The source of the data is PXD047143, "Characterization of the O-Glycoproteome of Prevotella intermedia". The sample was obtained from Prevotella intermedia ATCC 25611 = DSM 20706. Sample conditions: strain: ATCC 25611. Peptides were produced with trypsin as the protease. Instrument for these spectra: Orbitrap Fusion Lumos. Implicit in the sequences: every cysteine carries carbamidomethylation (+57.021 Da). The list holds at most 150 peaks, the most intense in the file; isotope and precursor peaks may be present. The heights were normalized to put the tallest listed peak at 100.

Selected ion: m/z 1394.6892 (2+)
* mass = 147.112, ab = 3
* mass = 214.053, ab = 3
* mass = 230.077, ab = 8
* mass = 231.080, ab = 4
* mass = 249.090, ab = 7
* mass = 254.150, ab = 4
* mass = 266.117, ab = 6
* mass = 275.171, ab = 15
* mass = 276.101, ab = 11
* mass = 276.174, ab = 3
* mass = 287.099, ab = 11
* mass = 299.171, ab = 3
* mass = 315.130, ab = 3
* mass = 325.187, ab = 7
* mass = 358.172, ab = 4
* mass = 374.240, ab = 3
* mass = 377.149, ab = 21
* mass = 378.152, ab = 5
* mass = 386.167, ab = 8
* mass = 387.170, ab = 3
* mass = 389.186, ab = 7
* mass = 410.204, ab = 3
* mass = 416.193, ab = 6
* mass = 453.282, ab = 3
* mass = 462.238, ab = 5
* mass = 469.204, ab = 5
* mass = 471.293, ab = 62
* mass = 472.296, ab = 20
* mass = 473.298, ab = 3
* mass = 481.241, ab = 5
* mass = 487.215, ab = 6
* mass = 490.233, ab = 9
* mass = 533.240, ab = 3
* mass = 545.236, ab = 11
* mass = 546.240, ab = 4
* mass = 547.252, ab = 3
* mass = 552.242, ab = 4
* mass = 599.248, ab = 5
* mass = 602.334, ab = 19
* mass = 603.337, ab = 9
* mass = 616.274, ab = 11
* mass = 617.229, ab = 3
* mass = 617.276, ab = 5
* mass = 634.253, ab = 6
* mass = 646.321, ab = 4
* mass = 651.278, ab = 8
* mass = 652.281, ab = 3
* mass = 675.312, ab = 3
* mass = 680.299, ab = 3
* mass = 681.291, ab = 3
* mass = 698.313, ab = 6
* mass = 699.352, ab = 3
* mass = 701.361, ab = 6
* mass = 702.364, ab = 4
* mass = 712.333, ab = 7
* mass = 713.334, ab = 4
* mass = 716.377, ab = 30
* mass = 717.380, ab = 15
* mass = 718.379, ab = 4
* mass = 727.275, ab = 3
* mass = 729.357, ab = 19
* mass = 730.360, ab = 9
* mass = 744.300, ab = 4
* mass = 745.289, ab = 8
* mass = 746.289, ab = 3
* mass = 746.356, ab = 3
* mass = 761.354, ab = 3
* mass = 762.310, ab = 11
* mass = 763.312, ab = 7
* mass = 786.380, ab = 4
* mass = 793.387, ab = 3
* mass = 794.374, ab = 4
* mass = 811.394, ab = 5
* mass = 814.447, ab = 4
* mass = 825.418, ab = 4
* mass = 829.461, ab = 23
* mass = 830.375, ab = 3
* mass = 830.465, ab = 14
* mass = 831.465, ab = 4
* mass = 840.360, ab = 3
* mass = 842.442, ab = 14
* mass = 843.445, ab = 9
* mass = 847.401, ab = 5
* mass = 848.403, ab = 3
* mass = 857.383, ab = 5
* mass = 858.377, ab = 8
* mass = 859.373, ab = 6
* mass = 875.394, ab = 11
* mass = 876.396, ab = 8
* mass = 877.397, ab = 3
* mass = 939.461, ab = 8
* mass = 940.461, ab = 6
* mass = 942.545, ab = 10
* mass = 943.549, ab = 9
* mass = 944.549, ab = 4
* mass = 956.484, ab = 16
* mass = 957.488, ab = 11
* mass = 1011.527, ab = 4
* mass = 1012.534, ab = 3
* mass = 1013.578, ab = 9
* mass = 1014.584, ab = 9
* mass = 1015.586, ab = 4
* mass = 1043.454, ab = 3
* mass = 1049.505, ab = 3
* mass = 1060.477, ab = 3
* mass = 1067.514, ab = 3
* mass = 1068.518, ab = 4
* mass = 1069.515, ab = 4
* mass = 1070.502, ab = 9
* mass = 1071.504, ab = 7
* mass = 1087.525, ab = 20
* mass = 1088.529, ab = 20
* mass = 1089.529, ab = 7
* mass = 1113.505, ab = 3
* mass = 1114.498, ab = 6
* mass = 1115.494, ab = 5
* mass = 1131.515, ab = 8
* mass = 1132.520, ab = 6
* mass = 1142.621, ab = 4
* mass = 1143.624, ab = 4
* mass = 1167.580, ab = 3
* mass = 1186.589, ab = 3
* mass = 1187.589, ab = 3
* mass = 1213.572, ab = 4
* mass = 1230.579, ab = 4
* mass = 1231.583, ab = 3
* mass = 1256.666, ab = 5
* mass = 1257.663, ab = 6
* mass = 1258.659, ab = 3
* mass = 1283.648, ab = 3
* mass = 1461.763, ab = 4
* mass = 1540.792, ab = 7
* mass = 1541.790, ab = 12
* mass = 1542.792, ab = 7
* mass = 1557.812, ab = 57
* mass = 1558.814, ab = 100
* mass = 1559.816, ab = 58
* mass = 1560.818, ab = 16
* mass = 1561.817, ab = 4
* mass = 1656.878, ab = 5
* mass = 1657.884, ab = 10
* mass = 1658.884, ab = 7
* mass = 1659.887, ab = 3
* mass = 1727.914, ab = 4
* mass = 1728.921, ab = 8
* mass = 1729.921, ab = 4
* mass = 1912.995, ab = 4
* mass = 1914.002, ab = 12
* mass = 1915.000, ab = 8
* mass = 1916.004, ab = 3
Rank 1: NDGVTM(ox)QIGQAVPGFNEALLNMPVGAK isolated at M+1 (confidence 75%) or NDGVTM(ox)QIGQAVPGFN(deam)EALLNMPVGAK (confidence 10%)
The extra dalton could be deamidation or an isotope peak.
Neutral mass: 2787.364 Da (M+1 peak)
Peak labels (best match): 147.112 = y1, 275.171 = y3, 374.240 = y4, 471.293 = y5, 602.334 = y6, 716.377 = y7, 829.461 = y8, 942.545 = y9, 1013.578 = y10, 1142.621 = y11, 1256.666 = y12, 1557.812 = y15, 1656.878 = y16, 1727.914 = y17, 1912.995 = y19, 230.077 = b2, 287.099 = b3, 386.167 = b4, 487.215 = b5, 634.253 = b6, 762.310 = b7, 875.394 = b8, 1060.477 = b10, 1131.515 = b11, 1230.579 = b12, 699.352 = y7-NH3, 1540.792 = y15-NH3, 469.204 = b5-H2O, 617.229 = b6-NH3, 698.313 = b7-CH4SO, 744.300 = b7-H2O, 745.289 = b7-NH3, 811.394 = b8-CH4SO, 857.383 = b8-H2O, 1043.454 = b10-NH3, 1067.514 = b11-CH4SO, 1113.505 = b11-H2O, 358.172 = a4, 847.401 = a8, 231.080 = int. TM(ox)-H2O, 249.090 = int. TM(ox), 254.150 = int. VPG, 276.101 = int. M(ox)Q, 299.171 = int. QIG, 315.130 = int. NEA, 325.187 = int. AVPG, 377.149 = int. TM(ox)Q, 389.186 = int. M(ox)QI, 416.193 = int. PGFN, 490.233 = int. TM(ox)QI, 545.236 = int. PGFNE, 616.274 = int. PGFNEA, 276.174 = y3 M+1, 378.152 = int. TM(ox)Q M+1, 387.170 = b4 M+1, 472.296 = y5 M+1, 473.298 = y5 M+2, 546.240 = int. PGFNE M+1, 603.337 = y6 M+1, 617.276 = int. PGFNEA M+1, 717.380 = y7 M+1, 718.379 = y7 M+2, 746.289 = b7-NH3 M+1, 763.312 = b7 M+1, 830.465 = y8 M+1, 831.465 = y8 M+2, 848.403 = a8 M+1, 876.396 = b8 M+1, 877.397 = b8 M+2, 943.549 = y9 M+1, 944.549 = y9 M+2, 1014.584 = y10 M+1, 1015.586 = y10 M+2, 1068.518 = b11-CH4SO M+1, 1069.515 = b11-CH4SO M+2, 1132.520 = b11 M+1, 1143.624 = y11 M+1, 1231.583 = b12 M+1, 1257.663 = y12 M+1, 1258.659 = y12 M+2, 1541.790 = y15-NH3 M+1, 1542.792 = y15-NH3 M+2, 1558.814 = y15 M+1, 1559.816 = y15 M+2, 1560.818 = y15 M+3, 1657.884 = y16 M+1, 1658.884 = y16 M+2, 1659.887 = y16 M+3, 1728.921 = y17 M+1, 1729.921 = y17 M+2, 1914.002 = y19 M+1, 1915.000 = y19 M+2, 1916.004 = y19 M+3